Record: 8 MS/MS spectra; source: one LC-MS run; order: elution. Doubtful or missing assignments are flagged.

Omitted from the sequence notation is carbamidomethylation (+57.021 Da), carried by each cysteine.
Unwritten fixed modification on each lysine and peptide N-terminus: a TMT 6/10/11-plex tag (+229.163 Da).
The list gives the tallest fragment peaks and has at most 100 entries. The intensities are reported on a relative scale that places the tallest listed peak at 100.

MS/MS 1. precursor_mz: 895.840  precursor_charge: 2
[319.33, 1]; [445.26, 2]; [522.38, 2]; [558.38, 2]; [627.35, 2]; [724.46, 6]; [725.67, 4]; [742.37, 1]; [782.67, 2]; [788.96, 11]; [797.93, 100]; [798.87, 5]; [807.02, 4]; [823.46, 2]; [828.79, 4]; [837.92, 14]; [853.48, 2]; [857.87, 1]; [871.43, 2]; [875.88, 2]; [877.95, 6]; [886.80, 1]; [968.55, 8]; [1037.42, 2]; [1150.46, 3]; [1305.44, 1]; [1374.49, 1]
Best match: YESDEDS[+79.9663]LGS[+79.9663]SGR, 80% / YESDEDS[+79.9663]LGSS[+79.9663]GR, 10%
Fragment annotation (top candidate): y3 = 319.33 | y5-H3PO4 = 445.26 | b2 = 522.38 | y6-H3PO4 = 558.38 | b4 = 724.46 | y7 = 823.46 | b5 = 853.48 | b6 = 968.55 | b7-H3PO4 = 1037.42 | b8-H3PO4 = 1150.46

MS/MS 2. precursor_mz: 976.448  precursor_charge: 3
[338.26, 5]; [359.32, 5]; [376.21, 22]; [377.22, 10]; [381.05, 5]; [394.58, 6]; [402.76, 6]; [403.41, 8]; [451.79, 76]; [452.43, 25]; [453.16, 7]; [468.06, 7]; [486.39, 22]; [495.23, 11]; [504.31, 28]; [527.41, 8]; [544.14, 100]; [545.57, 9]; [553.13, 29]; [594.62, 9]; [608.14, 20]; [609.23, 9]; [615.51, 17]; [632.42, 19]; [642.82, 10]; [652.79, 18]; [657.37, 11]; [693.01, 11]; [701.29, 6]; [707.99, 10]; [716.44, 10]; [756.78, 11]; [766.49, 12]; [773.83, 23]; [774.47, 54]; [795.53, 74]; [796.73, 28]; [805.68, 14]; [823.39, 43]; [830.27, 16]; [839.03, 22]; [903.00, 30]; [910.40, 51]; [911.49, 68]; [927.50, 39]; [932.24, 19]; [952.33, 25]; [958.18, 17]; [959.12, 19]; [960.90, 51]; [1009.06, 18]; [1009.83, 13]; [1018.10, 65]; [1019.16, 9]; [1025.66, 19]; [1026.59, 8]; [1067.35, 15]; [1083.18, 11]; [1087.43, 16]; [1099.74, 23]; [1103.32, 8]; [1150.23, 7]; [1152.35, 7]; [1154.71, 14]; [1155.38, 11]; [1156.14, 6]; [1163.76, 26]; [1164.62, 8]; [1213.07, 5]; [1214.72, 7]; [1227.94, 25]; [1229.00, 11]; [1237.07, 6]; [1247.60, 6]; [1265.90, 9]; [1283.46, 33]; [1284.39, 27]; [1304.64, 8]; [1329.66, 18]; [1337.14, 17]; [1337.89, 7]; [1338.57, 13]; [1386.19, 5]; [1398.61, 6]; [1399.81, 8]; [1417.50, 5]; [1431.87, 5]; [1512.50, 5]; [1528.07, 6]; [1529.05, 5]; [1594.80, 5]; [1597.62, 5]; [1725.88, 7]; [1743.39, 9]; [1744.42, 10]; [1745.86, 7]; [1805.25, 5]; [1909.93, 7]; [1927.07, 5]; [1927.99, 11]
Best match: KSLDS[+79.9663]DESEDEEDDYQQK, 70% / KSLDSDES[+79.9663]EDEEDDYQQK, 20% / KS[+79.9663]LDSDESEDEEDDYQQK, 5%
Fragment annotation (top candidate): y1-NH3 = 359.32 | y1 = 376.21 | b3++ = 394.58 | b4++ = 451.79 | b5-H3PO4++ or y2-H2O = 486.39 | y2 = 504.31 | b6-H3PO4++ = 544.14 | y3 = 632.42 | b7++ or b2-NH3 = 657.37 | b9-H3PO4++ = 716.44 | b10-H3PO4++ = 773.83 | y4 = 795.53 | b12-H3PO4++ = 903.00 | y5 = 910.40 | b12++ = 952.33 | b13-H3PO4++ = 960.90 | b14-H3PO4++ = 1018.10 | y6 = 1025.66 | y6 iso1 = 1026.59 | b14++ = 1067.35 | b15-H3PO4++ = 1099.74 | y7 = 1154.71 | b16-H3PO4++ = 1163.76 | b17-H3PO4++ = 1227.94 | y8 = 1283.46 | y8 iso1 = 1284.39 | y9 = 1398.61 | b9-H3PO4 = 1431.87 | y11-NH3 = 1597.62

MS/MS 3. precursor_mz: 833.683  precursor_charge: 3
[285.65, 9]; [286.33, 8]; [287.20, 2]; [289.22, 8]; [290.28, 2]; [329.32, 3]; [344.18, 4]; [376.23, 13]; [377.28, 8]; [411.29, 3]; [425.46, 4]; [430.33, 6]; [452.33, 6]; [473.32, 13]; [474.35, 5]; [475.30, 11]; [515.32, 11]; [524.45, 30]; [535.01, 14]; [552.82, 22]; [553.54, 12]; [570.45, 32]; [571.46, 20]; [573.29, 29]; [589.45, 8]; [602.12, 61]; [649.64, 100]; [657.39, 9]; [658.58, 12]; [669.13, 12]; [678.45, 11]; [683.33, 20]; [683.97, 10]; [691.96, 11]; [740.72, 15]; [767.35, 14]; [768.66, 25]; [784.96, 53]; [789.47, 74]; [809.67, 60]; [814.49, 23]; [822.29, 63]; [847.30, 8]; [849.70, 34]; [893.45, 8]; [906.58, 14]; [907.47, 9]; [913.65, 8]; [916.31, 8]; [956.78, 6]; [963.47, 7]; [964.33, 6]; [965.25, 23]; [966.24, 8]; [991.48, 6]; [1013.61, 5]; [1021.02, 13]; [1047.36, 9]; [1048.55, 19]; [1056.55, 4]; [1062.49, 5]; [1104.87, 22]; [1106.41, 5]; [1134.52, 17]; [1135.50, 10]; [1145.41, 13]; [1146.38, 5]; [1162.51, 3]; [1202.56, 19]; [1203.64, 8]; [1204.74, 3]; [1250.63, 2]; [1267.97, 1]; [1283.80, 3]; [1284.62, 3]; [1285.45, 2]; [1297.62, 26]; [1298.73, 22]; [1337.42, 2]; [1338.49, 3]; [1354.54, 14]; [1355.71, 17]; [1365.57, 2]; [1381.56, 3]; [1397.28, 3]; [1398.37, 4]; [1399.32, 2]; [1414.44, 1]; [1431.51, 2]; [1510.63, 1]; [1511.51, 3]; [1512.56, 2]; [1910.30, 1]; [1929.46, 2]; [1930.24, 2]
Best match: NMGGPYGGGNYGPGGSGGS[+79.9663]GGYGGR, 75% / NMGGPYGGGNYGPGGS[+79.9663]GGSGGYGGR, 20%
Fragment annotation (top candidate): y3 = 289.22 | b1 = 344.18 | y4 = 452.33 | b2 = 475.30 | b3-NH3 = 515.32 | y13-H3PO4++ or y12++ = 524.45 | y14-H3PO4++ = 552.82 | y13++ = 573.29 | b4 = 589.45 | y14++ = 602.12 | b11++ = 649.64 | b12-H2O++ = 669.13 | y15++ = 683.33 | y16++ = 740.72 | y17++ = 768.66 | y9 = 847.30 | b6 = 849.70 | y11-H3PO4 = 893.45 | b7 = 906.58 | y10-H2O = 916.31 | b8 = 963.47 | b8 iso1 = 964.33 | y11 = 991.48 | y12 = 1048.55 | b10 or b23++ = 1134.52 | y13 = 1145.41 | y13 iso1 = 1146.38 | y14 = 1202.56 | y14 iso1 = 1203.64 | b11 = 1297.62 | b11 iso1 = 1298.73 | b12 = 1354.54 | y15 = 1365.57 | y16-H3PO4 = 1381.56

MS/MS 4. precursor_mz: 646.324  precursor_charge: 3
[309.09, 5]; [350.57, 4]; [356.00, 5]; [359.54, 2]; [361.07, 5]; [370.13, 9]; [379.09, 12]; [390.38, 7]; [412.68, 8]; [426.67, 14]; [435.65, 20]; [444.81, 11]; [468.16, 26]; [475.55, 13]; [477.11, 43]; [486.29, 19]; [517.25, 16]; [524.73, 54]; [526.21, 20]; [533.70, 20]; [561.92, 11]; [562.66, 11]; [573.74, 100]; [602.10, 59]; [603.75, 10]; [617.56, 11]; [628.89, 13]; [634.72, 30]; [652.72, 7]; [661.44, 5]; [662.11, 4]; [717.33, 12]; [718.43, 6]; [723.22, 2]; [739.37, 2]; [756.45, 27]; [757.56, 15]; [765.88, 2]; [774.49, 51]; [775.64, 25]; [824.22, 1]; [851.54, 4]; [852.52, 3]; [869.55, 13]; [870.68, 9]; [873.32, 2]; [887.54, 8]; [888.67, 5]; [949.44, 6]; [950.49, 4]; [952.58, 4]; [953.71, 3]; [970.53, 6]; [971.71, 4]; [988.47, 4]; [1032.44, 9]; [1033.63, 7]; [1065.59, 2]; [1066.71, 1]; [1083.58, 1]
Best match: ASSPS[+79.9663]PLTIGTPESQR, 50% / ASS[+79.9663]PSPLTIGTPESQR, 35% / AS[+79.9663]SPSPLTIGTPESQR, 10%
Fragment annotation (top candidate): y3 = 390.38 | b3 or b7++ = 475.55 | b8-H3PO4++ = 477.11 | b8++ = 526.21 | b9-H3PO4++ = 533.70 | b10-H3PO4++ = 561.92 | b9-H2O++ = 573.74 | b10-H2O++ = 602.10 | y12-H3PO4++ = 634.72 | y6 = 717.33 | y6 iso1 = 718.43 | b5 = 739.37 | y7-H2O = 756.45 | y7-H2O iso1 = 757.56 | y7 = 774.49 | b7-H3PO4 = 851.54 | b7-H3PO4 iso1 = 852.52 | y8-H2O = 869.55 | y8-H2O iso1 = 870.68 | y8 = 887.54 | y8 iso1 = 888.67 | b7 = 949.44 | b7 iso1 = 950.49 | b8-H3PO4 = 952.58 | b8-H3PO4 iso1 = 953.71 | y9 = 988.47 | b9-H3PO4 = 1065.59

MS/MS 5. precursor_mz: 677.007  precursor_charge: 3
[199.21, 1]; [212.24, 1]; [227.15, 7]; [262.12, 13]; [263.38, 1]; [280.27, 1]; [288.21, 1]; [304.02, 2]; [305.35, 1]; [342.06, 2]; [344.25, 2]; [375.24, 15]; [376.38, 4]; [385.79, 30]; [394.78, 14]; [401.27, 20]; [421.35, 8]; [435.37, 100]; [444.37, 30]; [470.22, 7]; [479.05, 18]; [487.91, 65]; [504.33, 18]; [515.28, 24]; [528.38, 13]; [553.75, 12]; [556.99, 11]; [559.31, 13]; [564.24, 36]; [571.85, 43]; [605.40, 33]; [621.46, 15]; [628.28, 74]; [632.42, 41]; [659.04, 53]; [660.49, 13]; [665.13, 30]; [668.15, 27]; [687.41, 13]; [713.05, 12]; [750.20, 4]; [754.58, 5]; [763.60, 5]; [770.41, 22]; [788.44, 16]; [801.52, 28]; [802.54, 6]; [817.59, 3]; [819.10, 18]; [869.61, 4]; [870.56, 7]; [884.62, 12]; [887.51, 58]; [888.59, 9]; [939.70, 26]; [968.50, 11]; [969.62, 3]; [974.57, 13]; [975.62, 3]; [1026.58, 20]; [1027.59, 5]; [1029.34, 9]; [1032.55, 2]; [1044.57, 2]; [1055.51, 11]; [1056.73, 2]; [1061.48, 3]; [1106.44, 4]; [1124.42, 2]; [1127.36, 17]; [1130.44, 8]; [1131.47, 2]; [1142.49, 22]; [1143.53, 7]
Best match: DTLQTVSSS[+79.9663]PVTEISR, 98%
Share of listed intensity explained: 48%
Fragment annotation: y2 = 262.12 | y3 = 375.24 | y3 iso1 = 376.38 | b5++ = 394.78 | y7++ = 401.27 | b6++ = 444.37 | b7++ = 487.91 | y4 = 504.33 | y9++ = 528.38 | b3 = 559.31 | y10++ = 571.85 | y5 = 605.40 | y11++ = 621.46 | b4 or y6-NH3 = 687.41 | b11++ = 713.05 | b12-H2O++ = 754.58 | b12++ = 763.60 | b5-H2O = 770.41 | b5 = 788.44 | y7 = 801.52 | y7 iso1 = 802.54 | b13-H2O++ = 819.10 | b6-H2O = 869.61 | b14++ = 884.62 | b6 = 887.51 | b6 iso1 = 888.59 | y8 = 968.50 | y8 iso1 = 969.62 | b7 = 974.57 | b7 iso1 = 975.62 | y10-H3PO4 = 1044.57 | y9 = 1055.51 | b8 = 1061.48 | y10 = 1142.49 | y10 iso1 = 1143.53

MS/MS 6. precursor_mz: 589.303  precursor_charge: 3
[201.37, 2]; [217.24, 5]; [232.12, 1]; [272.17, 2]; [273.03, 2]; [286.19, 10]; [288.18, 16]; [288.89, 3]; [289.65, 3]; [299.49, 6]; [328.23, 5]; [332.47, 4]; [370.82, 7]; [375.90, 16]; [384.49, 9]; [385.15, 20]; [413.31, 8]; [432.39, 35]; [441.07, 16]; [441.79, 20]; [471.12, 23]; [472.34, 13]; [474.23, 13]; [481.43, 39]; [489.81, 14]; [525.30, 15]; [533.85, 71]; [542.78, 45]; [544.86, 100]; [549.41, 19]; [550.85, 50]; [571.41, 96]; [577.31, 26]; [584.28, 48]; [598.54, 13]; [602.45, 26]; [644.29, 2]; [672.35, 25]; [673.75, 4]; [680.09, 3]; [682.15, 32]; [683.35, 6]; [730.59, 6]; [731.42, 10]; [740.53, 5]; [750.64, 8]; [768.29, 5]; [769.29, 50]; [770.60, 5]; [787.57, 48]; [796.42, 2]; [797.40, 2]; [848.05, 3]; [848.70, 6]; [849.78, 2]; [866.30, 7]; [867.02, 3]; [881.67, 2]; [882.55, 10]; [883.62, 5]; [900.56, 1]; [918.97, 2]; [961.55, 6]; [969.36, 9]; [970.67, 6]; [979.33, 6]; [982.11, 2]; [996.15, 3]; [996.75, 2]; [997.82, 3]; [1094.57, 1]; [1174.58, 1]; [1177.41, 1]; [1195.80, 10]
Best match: ATS[+79.9663]LPSLDTPGELR, 80% / AT[+79.9663]SLPSLDTPGELR, 20%
Fragment annotation (top candidate): y5++ = 286.19 | y2 = 288.18 | b3-H3PO4 = 471.12 | y4 = 474.23 | b7-H2O++ = 481.43 | y10-H2O++ = 533.85 | y10++ = 542.78 | b9-H3PO4++ = 549.41 | y5 = 571.41 | b4-H3PO4 = 584.28 | b9++ = 598.54 | y6 = 672.35 | b4 = 682.15 | b6-H3PO4 = 768.29 | y7 or b13-H2O++ = 787.57 | b13++ = 796.42 | b6 = 866.30 | y8-H2O = 882.55 | y8-H2O iso1 = 883.62 | y8 = 900.56 | b7-H2O = 961.55 | b7 = 979.33 | b8 = 1094.57 | b9 = 1195.80

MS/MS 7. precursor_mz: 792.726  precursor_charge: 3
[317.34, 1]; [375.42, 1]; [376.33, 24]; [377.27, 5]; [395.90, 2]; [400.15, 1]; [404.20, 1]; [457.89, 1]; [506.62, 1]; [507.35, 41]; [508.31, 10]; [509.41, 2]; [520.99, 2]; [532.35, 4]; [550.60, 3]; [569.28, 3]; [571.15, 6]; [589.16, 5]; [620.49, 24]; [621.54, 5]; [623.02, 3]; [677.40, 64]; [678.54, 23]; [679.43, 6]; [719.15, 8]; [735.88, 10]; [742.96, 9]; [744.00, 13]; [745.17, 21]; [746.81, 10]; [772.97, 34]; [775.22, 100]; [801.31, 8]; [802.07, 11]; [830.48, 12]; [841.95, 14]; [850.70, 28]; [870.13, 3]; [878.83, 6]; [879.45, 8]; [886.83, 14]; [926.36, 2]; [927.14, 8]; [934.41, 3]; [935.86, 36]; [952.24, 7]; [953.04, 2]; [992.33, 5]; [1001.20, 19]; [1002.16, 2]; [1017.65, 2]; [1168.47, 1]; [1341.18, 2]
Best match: SSGAGGGSGSGGSGS[+79.9663]GGLIGLMK, 45% / SSGAGGGSGSGGS[+79.9663]GSGGLIGLMK, 30% / SSGAGGGS[+79.9663]GSGGSGSGGLIGLMK, 15% / SSGAGGGSGS[+79.9663]GGSGSGGLIGLMK, 5%
Fragment annotation (top candidate): y1 = 376.33 | y1 iso1 = 377.27 | b2 = 404.20 | y2 = 507.35 | y2 iso1 = 508.31 | b4 = 532.35 | b5 = 589.16 | y3 = 620.49 | y4 = 677.40 | y4 iso1 = 678.54 | b18-H3PO4++ or y15-H3PO4++ = 745.17 | b19-H3PO4++ = 801.31 | b19++ = 850.70 | b20-H2O++ = 870.13 | b20++ = 878.83 | b21-H3PO4++ = 886.83 | b21-H2O++ = 926.36 | b10 = 934.41 | b21++ = 935.86 | b22-H3PO4++ = 952.24 | b22++ = 1001.20 | y8 = 1017.65

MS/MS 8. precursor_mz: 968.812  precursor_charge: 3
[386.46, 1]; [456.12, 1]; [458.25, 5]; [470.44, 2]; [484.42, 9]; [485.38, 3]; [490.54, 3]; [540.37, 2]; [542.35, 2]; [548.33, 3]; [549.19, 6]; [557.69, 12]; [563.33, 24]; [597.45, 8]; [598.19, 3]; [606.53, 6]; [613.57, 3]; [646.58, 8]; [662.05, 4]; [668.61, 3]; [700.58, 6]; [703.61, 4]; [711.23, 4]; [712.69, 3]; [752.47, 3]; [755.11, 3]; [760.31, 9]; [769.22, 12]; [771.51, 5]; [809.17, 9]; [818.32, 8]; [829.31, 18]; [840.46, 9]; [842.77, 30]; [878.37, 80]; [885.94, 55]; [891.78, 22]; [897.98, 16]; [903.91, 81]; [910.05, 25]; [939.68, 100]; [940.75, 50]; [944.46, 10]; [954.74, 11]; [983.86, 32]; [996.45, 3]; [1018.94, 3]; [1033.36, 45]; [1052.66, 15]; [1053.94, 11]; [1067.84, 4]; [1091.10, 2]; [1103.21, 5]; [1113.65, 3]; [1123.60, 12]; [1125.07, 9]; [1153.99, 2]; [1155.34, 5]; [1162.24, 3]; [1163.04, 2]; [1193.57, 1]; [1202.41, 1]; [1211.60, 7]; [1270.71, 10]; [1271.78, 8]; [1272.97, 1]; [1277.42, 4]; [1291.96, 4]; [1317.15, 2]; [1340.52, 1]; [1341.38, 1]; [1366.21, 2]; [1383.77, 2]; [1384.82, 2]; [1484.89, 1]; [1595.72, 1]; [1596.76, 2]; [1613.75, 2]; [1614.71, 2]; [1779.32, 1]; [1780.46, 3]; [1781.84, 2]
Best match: RRGS[+79.9663]SGS[+79.9663]VDETLFALPAASEPVIR, 45% / RRGSS[+79.9663]GS[+79.9663]VDETLFALPAASEPVIR, 35% / RRGS[+79.9663]S[+79.9663]GSVDETLFALPAASEPVIR, 20%
Fragment annotation (top candidate): y4 = 484.42 | y4 iso1 = 485.38 | b7-H3PO4++ = 490.54 | b9-H3PO4++ = 597.45 | y5 = 613.57 | b9++ = 646.58 | b10-H3PO4++ = 662.05 | b4-H3PO4 = 668.61 | y6 = 700.58 | b11-H3PO4++ = 712.69 | b12-H3PO4++ = 769.22 | y7 = 771.51 | b12-H2O++ = 809.17 | b13-H3PO4++ or y8 = 842.77 | b23-H3PO4+++ or b14-H3PO4++ = 878.37 | b13++ = 891.78 | y9 = 939.68 | y9 iso1 = 940.75 | b15++ = 983.86 | b17-H3PO4++ = 1018.94 | y10 = 1052.66 | b18-H3PO4++ = 1053.94 | b17++ = 1067.84 | b18++ = 1103.21 | y11 = 1123.60 | b20-H3PO4++ = 1162.24 | b9-H3PO4 = 1193.57 | y12 = 1270.71 | y12 iso1 = 1271.78 | y13 = 1383.77 | y13 iso1 = 1384.82 | y14 = 1484.89 | y15 = 1613.75 | y15 iso1 = 1614.71 | b13 = 1781.84

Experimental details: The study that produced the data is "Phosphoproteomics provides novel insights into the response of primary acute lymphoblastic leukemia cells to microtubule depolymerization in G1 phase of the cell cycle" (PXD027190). Source species: Homo sapiens. The enzyme used for digestion was trypsin. Mass spectrometer: Orbitrap Fusion Lumos. Low-resolution MS/MS; allow 0.5 m/z on fragment masses.